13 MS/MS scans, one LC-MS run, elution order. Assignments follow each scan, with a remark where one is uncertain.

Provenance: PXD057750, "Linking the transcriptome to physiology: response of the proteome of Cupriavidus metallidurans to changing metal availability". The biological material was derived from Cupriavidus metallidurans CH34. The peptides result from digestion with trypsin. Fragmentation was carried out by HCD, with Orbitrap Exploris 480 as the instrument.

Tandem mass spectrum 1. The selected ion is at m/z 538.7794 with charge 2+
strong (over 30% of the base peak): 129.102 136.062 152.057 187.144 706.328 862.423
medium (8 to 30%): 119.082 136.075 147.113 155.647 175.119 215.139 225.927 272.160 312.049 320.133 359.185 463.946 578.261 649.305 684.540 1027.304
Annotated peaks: 175.119 is y1 | 187.144 is a2 | 215.139 is b2 | 272.160 is b3 | 649.305 is y6 | 706.328 is y7 | 862.423 is y9
Proposed peptide: TLGVGAGQMSR
ID confidence: very strong
Could also be: none in contention
Calculated mass: 1075.5444 Da
Error: -0.2 ppm
Intensity explained: 50%
Cleavages seen: 5 of 10
Protein's organism: Cupriavidus metallidurans
Cleavage: one end was not made by the enzyme
Order not shown by the fragments: T1-L2, A6-S10

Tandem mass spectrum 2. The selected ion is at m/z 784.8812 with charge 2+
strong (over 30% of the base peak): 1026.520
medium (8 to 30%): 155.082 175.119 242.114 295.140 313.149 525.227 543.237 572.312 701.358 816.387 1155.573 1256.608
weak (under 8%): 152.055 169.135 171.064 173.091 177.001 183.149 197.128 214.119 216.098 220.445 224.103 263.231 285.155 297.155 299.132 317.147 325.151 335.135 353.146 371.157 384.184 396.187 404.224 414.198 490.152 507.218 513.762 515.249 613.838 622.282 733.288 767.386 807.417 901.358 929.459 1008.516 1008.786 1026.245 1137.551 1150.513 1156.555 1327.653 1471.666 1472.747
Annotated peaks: 155.082 is b2 | 173.091 is internal-AT | 175.119 is y1 | 214.119 is a3 | 216.098 is internal-GSA | 224.103 is b3-H2O | 242.114 is b3 | 285.155 is a4 | 295.140 is b4-H2O | 313.149 is b4 | 317.147 is internal-GSAT | 396.187 is b5-H2O | 404.224 is y4 | 414.198 is b5 | 513.762 is y10^2 | 515.249 is a6 | 525.227 is b6-H2O | 543.237 is b6 | 572.312 is y6 | 622.282 is b7-H2O | 701.358 is y7 | 816.387 is y8 | 929.459 is y9 | 1008.516 is y10-H2O | 1026.520 is y10 | 1137.551 is y11-H2O | 1155.573 is y11 | 1256.608 is y12 | 1327.653 is y13
Proposed peptide: PGSATEPIDEPASAAR
ID confidence: very strong
Could also be: none in contention
Calculated mass: 1567.7478 Da
Error: +0.0 ppm
Intensity explained: 78%
Cleavages seen: 11 of 15
Protein's organism: Cupriavidus metallidurans
Cleavage: one end was not made by the enzyme
Order not shown by the fragments: P1-G2, P11-A12, S13-A15

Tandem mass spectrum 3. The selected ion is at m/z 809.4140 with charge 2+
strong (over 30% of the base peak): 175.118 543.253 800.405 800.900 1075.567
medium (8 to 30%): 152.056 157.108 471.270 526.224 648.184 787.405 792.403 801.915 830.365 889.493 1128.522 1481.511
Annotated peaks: 157.108 is y1-H2O | 175.118 is y1 | 526.224 is b5-NH3 | 543.253 is b5 | 800.405 is p-H2O^2 | 800.900 is p-NH3^2 | 830.365 is b8 | 889.493 is y8 | 1075.567 is y10 | 1128.522 is b11
Proposed peptide: RAAEN[+0.9840]GETIGQLTTR
ID confidence: strong
Could also be: none in contention
Calculated mass: 1616.8118 Da
Error: +1.0 ppm
Intensity explained: 78%
Cleavages seen: 5 of 14
Protein's organism: Cupriavidus metallidurans
Order not shown by the fragments: R1-N5, G6-E7, I9-Q11, L12-T14

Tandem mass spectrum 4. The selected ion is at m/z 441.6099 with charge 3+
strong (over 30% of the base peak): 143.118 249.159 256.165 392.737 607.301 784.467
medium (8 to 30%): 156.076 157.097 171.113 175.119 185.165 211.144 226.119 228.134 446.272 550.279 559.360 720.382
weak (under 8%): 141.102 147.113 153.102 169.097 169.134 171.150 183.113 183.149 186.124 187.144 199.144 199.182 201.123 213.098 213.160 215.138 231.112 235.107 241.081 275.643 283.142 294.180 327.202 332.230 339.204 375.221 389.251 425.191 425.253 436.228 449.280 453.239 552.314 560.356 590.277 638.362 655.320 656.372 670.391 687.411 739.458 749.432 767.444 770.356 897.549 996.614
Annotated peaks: 143.118 is a2 | 147.113 is y1 | 153.102 is b2-H2O | 157.097 is internal-VG | 171.113 is b2 | 171.150 is internal-VV-CO | 183.149 is internal-IP-CO | 185.165 is internal-VI-CO | 199.144 is internal-VV | 211.144 is internal-IP | 213.160 is internal-VI | 226.119 is internal-PQ | 228.134 is b3 | 256.165 is internal-VGV | 327.202 is b4 | 332.230 is y2 | 339.204 is internal-IPQ | 392.737 is y6^2 | 446.272 is y3 | 449.280 is y7^2 | 559.360 is y4 | 638.362 is internal-PQLNK[+57.0215] | 670.391 is y5-NH3 | 687.411 is y5 | 767.444 is y6-NH3 | 784.467 is y6 | 897.549 is y7 | 996.614 is y8
Proposed peptide: AVGVVIPQLNK[+57.0215]K
ID confidence: moderate
Could also be: none in contention

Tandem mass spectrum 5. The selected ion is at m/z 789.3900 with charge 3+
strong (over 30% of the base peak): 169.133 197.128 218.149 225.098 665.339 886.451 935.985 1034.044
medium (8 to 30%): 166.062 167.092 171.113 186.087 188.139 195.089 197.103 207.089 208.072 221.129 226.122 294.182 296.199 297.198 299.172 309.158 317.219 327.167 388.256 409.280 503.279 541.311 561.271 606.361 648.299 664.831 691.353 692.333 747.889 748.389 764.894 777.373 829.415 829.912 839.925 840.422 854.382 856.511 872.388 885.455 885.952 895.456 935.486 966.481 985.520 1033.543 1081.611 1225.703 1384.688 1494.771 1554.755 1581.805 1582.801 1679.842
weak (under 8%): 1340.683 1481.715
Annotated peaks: 197.103 is a2 | 207.089 is b2-H2O | 225.098 is b2 | 294.182 is y2 | 327.167 is internal-PGAT | 541.311 is y10^2 | 606.361 is y6 | 747.889 is y15^2 | 748.389 is y15^2+i | 854.382 is b9-H2O | 856.511 is y8 | 872.388 is b9 | 1081.611 is y10 | 1340.683 is y13 | 1494.771 is y15 | 1581.805 is y16 | 1582.801 is y16+i
Proposed peptide: SHPGATYASPGN[+0.9840]GSPQHLAGALFK
ID confidence: strong
Could also be: none in contention
Calculated mass: 2365.1451 Da
Error: +1.3 ppm
Intensity explained: 26%
Cleavages seen: 8 of 23
Protein's organism: Cupriavidus metallidurans
Order not shown by the fragments: S1-H2, P3-A8, P10-G11, N12-S14, P15-Q16, H17-L18, A19-L22, F23-K24

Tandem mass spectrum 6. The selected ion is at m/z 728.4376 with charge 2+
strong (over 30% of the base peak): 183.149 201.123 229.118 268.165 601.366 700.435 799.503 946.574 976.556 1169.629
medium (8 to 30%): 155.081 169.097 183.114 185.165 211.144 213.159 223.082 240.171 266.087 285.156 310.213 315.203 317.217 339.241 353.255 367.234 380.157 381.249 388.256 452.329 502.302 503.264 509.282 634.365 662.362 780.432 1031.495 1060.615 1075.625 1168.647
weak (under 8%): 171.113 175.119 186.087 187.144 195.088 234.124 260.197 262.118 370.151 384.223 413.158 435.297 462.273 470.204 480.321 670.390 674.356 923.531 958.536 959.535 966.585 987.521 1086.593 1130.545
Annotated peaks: 171.113 is b2 | 201.123 is y2-NH3 | 240.171 is a3 | 268.165 is b3 | 310.213 is internal-PIV | 315.203 is y3 | 353.255 is a4 | 367.234 is internal-GPIV | 381.249 is b4 | 480.321 is b5 | 509.282 is y5 | 780.432 is y8 | 959.535 is y10-NH3 | 976.556 is y10 | 1075.625 is y11
Proposed peptide: IGPIVPVSAIGHPAK
ID confidence: very strong
Could also be: none in contention
Calculated mass: 1454.8609 Da
Error: -0.2 ppm
Intensity explained: 30%
Cleavages seen: 7 of 14
Protein's organism: Cupriavidus metallidurans
Cleavage: one end was not made by the enzyme
Order not shown by the fragments: I1-G2, P6-V7, S8-I10, G11-H12, P13-K15

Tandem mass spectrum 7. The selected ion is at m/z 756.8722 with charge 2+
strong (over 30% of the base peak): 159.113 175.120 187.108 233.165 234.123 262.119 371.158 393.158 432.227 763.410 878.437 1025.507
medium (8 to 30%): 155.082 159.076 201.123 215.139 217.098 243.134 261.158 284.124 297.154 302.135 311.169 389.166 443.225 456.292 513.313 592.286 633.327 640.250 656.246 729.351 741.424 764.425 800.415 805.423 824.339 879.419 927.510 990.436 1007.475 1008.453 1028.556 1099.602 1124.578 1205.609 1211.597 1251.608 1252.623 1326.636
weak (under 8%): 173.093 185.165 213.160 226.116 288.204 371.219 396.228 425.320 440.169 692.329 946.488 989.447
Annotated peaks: 155.082 is internal-GP | 159.113 is a2 | 175.120 is y1 | 187.108 is b2 | 284.124 is b3-H2O | 288.204 is y2 | 302.135 is b3 | 371.158 is b4-H2O | 389.166 is b4 | 456.292 is y4 | 513.313 is y5 | 763.410 is y7 | 878.437 is y8 | 1025.507 is y9 | 1124.578 is y10 | 1211.597 is y11 | 1326.636 is y12
Proposed peptide: SVN[+0.9840]SVFDSYGPALR
ID confidence: very strong
Could also be: none in contention
Calculated mass: 1511.7256 Da
Error: +2.8 ppm
Intensity explained: 43%
Cleavages seen: 10 of 13
Protein's organism: Cupriavidus metallidurans
Order not shown by the fragments: S1-V2, S8-Y9, P11-A12

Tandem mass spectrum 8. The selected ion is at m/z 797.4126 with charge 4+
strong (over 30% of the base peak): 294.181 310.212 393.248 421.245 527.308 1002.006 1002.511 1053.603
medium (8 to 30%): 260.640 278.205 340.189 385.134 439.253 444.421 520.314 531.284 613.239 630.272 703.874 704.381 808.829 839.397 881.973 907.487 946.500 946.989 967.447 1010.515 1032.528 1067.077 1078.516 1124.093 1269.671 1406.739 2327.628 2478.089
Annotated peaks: 310.212 is internal-PIV | 340.189 is b3 | 421.245 is b4-H2O | 439.253 is b4 | 520.314 is b5-H2O | 527.308 is y10^2 | 703.874 is y13^2 | 704.381 is y13^2+i | 881.973 is y17^2 | 946.500 is y18^2 | 1002.006 is y19-NH3^2 | 1002.511 is y19-NH3^2+i | 1010.515 is y19^2 | 1053.603 is y10 | 1067.077 is y20^2 | 1124.093 is y21^2 | 1269.671 is y12 | 1406.739 is y13
Proposed peptide: EPIVVGEDTNIQEGSVLHTDPGRPLTLGDK
ID confidence: strong
Could also be: none in contention
Calculated mass: 3185.6204 Da
Error: +0.3 ppm
Intensity explained: 63%
Cleavages seen: 10 of 29
Protein's organism: Cupriavidus metallidurans
Cleavage: one end was not made by the enzyme
Order not shown by the fragments: E1-I3, V5-T9, G14-L17, T19-D20, P21-K30

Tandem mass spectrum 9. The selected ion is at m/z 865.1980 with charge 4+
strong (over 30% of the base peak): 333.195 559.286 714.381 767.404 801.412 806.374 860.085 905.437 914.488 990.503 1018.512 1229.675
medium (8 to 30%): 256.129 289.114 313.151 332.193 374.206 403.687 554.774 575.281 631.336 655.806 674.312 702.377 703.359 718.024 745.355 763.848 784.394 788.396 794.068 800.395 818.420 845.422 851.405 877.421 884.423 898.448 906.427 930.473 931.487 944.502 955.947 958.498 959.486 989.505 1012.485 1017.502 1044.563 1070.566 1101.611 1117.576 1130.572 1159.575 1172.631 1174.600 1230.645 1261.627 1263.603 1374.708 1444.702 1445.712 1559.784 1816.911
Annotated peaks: 313.151 is b3-H2O | 333.195 is y2 | 403.687 is b7^2 | 559.286 is y4 | 575.281 is internal-PSQYV | 674.312 is y5 | 714.381 is y12-H2O^2 | 745.355 is y6 | 806.374 is b7 | 905.437 is b8 | 930.473 is y7 | 958.498 is y16^2 | 1017.502 is y8 | 1018.512 is b9 | 1117.576 is b10 | 1130.572 is y9 | 1174.600 is b11 | 1261.627 is y10 | 1374.708 is y11 | 1559.784 is y13 | 1816.911 is y15
Proposed peptide: SKDPSQYVIVGPALSVEQNALMLSK[+57.0215]ADPEWK
ID confidence: strong
Could also be: none in contention
Calculated mass: 3456.7599 Da
Error: +0.9 ppm
Intensity explained: 39%
Cleavages seen: 17 of 30
Protein's organism: Cupriavidus metallidurans
Order not shown by the fragments: S1-Y7, P12-S15, E17-Q18, N19-A20, P28-E29, W30-K31

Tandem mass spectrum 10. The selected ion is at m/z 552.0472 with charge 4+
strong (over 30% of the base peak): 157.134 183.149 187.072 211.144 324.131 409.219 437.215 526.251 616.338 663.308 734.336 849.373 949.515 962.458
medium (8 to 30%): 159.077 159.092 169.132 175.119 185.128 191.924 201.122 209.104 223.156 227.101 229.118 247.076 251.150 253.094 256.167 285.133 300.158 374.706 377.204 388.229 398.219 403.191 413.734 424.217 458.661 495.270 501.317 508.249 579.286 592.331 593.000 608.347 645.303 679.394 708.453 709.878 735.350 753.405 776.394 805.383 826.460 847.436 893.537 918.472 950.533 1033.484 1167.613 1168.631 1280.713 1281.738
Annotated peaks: 175.119 is y1 | 247.076 is b2 | 300.158 is y6-NH3^2 | 377.204 is y7^2 | 388.229 is y4 | 501.317 is y5 | 592.331 is y16^3 | 616.338 is y6 | 753.405 is y7 | 949.515 is y9 | 1167.613 is y11 | 1280.713 is y12
Proposed peptide: MN[+0.9840]AIPLFHLAFPVHDLAAAR
ID confidence: strong
Could also be: none in contention
Calculated mass: 2204.1565 Da
Error: +1.5 ppm
Intensity explained: 18%
Cleavages seen: 10 of 19
Protein's organism: Cupriavidus metallidurans
Order not shown by the fragments: M1-N2, A3-I4, P5-H8, A10-F11, P12-V13

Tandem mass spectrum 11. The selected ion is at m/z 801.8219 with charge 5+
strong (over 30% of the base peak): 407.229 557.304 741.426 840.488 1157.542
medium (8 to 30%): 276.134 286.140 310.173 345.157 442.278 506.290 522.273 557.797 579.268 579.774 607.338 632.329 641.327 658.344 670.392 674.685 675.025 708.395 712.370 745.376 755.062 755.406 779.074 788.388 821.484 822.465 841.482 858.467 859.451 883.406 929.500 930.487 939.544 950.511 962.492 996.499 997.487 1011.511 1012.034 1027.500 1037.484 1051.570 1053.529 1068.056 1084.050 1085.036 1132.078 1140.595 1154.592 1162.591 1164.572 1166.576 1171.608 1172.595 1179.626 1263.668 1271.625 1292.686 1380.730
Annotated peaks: 276.134 is internal-FQ | 310.173 is y2 | 407.229 is y3 | 506.290 is y4 | 522.273 is b10^2 | 557.797 is b11^2 | 607.338 is y5 | 641.327 is b6-NH3 | 658.344 is b6 | 708.395 is y6 | 745.376 is b7 | 821.484 is y7 | 858.467 is b8 | 929.500 is b9 | 950.511 is y8 | 1027.500 is b21^2 | 1051.570 is y9 | 1084.050 is b22^2 | 1132.078 is b23-NH3^2 | 1140.595 is b23^2 | 1154.592 is b12-NH3 | 1162.591 is y10-NH3 | 1171.608 is b12 | 1179.626 is y10 | 1292.686 is y11
Proposed peptide: ANSSK[+57.0215]LSLANAGIGSASHLC[+57.0215]GLLFQSAIQTELTTVPYK
ID confidence: weak
Could also be: [+57.0215]-ANSSKLSLANAGIGSASHLC[+57.0215]GLLFQSAIQTELTTVPYK, very weak

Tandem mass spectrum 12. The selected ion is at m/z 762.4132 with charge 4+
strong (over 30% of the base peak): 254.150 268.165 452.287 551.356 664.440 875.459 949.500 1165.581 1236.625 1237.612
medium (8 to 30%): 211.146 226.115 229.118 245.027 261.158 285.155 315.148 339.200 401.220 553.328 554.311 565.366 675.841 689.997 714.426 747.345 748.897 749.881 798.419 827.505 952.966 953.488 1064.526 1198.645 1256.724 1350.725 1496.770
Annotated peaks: 211.146 is b2 | 254.150 is internal-GVP | 261.158 is internal-FL | 268.165 is internal-PAV | 285.155 is internal-QGV | 315.148 is internal-WQ | 401.220 is internal-PGVF | 452.287 is b5 | 551.356 is internal-PAVALV | 565.366 is b6 | 664.440 is b7 | 747.345 is y6-NH3 | 748.897 is y12^2 | 798.419 is y13^2 | 827.505 is b8 | 875.459 is y15^2 | 949.500 is y7 | 953.488 is y17^2 | 1064.526 is y8 | 1165.581 is y9 | 1198.645 is b11 | 1236.625 is y10 | 1496.770 is y12
Proposed peptide: IPAVALVYWQGVPGVFLATDK[+57.0215]GFTFHR
ID confidence: weak
Could also be: IPAVALVYWQGVPGVFLATDKGFTFH[+57.0215]R, very weak

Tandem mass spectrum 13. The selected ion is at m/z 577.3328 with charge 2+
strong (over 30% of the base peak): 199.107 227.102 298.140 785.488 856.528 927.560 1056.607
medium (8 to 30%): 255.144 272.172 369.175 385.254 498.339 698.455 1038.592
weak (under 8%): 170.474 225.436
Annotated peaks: 199.107 is a2 | 227.102 is b2 | 255.144 is y2-NH3 | 272.172 is y2 | 298.140 is b3 | 369.175 is b4 | 385.254 is y3 | 498.339 is y4 | 698.455 is y6 | 785.488 is y7 | 856.528 is y8 | 927.560 is y9 | 1038.592 is y10-H2O | 1056.607 is y10
Proposed peptide: PEAASSLLLPR
ID confidence: very strong
Could also be: none in contention
Calculated mass: 1152.6503 Da
Error: +0.7 ppm
Intensity explained: 97%
Cleavages seen: 8 of 10
Protein's organism: Cupriavidus metallidurans
Cleavage: one end was not made by the enzyme
Order not shown by the fragments: S6-L7, P10-R11